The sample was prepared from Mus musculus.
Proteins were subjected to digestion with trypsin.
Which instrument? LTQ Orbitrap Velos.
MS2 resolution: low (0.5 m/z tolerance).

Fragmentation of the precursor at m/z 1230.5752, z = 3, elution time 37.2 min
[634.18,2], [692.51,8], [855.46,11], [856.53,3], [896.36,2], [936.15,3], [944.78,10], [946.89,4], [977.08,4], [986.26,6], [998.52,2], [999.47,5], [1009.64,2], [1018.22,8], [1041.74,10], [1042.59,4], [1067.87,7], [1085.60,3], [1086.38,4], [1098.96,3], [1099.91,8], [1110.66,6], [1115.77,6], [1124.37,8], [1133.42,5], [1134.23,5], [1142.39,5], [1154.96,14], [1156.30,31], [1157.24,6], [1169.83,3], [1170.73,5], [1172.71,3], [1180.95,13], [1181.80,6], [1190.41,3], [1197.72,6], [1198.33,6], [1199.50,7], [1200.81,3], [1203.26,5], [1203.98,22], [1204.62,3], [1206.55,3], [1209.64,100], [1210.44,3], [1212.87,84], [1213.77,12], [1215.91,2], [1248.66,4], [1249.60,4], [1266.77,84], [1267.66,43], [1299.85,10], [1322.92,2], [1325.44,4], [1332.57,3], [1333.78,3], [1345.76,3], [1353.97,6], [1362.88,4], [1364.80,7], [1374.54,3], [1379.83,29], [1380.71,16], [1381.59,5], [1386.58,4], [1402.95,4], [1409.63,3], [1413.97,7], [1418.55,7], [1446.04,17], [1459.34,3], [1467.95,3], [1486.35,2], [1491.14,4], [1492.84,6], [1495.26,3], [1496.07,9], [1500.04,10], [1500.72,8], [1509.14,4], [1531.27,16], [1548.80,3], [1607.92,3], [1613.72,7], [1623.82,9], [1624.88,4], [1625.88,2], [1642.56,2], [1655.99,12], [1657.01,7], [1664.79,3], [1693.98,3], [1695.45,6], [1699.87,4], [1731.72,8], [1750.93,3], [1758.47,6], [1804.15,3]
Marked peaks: 692.51 [y5]; 855.46 [y6 +Y]; 1041.74 [y8 +GE]; 1266.77 [y10 +PQ]; 1379.83 [y11 +L]; 1492.84 [y12 +I]; 1655.99 [y13 +Y]; 1299.85 [y21++]; 1446.04 [y23++ +YE]; 1623.82 [y26++ +WAV]; 1154.96 [y29+++ +GGT]; 1345.76 [b12]; 1693.98 [b15 +NFS]; 1750.93 [b16 +G]; 944.78 [b17++ +H]; 1018.22 [b18++ +M[Oxidation]]; 1156.30 [b20++ +YI]; 1212.87 [b21++ +L]; 1500.04 [b26++]; 1758.47 [b30++]; 1203.98 [b21-H2O++]; 856.53 [y6 iso1]; 1267.66 [y10 iso1]; 1380.71 [y11 iso1]; 1657.01 [y13 iso1]
Proposed sequence: VEGGTWAVYERPNFSGHM[Oxidation]YILPQGEYPEYQR
Estimated confidence: 98%
Formula: C168H237N43O50S | Cleavages seen: 16 of 30 | Neutral mass: 3688.704 Da